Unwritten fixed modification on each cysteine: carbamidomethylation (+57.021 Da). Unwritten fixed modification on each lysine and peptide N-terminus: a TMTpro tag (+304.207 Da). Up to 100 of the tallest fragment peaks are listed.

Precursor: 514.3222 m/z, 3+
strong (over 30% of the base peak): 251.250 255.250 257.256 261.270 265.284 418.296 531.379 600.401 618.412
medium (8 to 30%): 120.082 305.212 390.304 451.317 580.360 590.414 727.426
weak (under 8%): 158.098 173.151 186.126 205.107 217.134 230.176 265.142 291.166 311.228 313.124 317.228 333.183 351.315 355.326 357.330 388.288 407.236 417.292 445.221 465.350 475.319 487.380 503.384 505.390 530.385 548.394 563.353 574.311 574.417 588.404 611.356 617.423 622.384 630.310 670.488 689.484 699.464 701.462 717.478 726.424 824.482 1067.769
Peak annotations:
  451.317 y1
  580.360 y2
  727.426 y3
  824.482 y4
  418.296 b1
  531.379 b2
  618.412 b3
  717.478 b4
  600.401 b3-H2O
  699.464 b4-H2O
  390.304 a1
  503.384 a2
  590.414 a3
  689.484 a4
  120.082 Imm-F
  305.212 tag ion
Peptide matches:
1) LLSVPFEK (confidence 99%)
PTMs: only the fixed ones
Calculated monoisotopic mass: 1539.9522 Da
Precursor mass error: -4.8 ppm
Matched intensity: 36%
Backbone bonds with an ion: 7 of 7
Precursor neutral mass: 1539.945 Da

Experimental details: Source organism: Cricetulus griseus. The sample: run type: fraction series; strain: CHO-K1 GS; material: cells; extract: tryptic peptides, high pH reversed-phase fraction; fraction: fraction 4. Proteins were digested with trypsin. For these measurements the instrument was timsTOF Pro.